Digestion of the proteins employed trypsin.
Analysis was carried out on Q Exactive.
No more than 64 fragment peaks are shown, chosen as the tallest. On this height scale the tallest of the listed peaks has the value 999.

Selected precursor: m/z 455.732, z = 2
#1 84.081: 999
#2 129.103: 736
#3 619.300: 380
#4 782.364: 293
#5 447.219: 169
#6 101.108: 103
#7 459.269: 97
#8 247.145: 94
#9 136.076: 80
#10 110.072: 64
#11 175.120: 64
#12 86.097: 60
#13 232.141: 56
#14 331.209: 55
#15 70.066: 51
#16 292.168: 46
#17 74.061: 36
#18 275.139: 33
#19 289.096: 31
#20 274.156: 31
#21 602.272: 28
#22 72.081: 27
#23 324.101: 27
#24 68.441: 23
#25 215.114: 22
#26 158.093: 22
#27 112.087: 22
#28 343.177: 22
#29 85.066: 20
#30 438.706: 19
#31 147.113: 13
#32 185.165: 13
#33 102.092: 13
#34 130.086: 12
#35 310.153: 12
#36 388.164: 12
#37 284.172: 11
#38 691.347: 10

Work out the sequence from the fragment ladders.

Precursor (2+) at m/z 455.732: neutral mass 909.449 Da.

y ions in order from the C-terminus, measured from water plus a proton (19.018):
y1 175.120: +156.102 = R
y2 232.141: +57.021 = G
y3 331.209: +99.068 = V
y4 459.269: +128.060 = Q
y5 619.300: +160.031 = C(+57.02)
y6 782.364: +163.064 = Y
Remaining mass between the last y ion and MH+: 128.09 = K

The peptide that matches is KYC[Carbamidomethyl]QVGR, with a calculated mass of 909.449 Da.

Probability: 99%
Ions assigned: 175.12 [y(1)], 232.14 [y(2)], 331.21 [y(3)], 459.27 [y(4)], 619.30 [y(5)], 310.15 [y(5)^2], 782.36 [y(6)], 292.17 [b(2)], 158.09 [y(1)-17], 215.11 [y(2)-17], 602.27 [y(5)-17], 274.16 [b(2)-18], 275.14 [b(2)-17], 101.11 [a(1)], 447.22 [prec-17^2], 388.16 [internal C[Carbamidomethyl]QV], 72.08 [V immonium], 84.08 [K-17 immonium], 112.09 [R-17 immonium], 136.08 [Y immonium]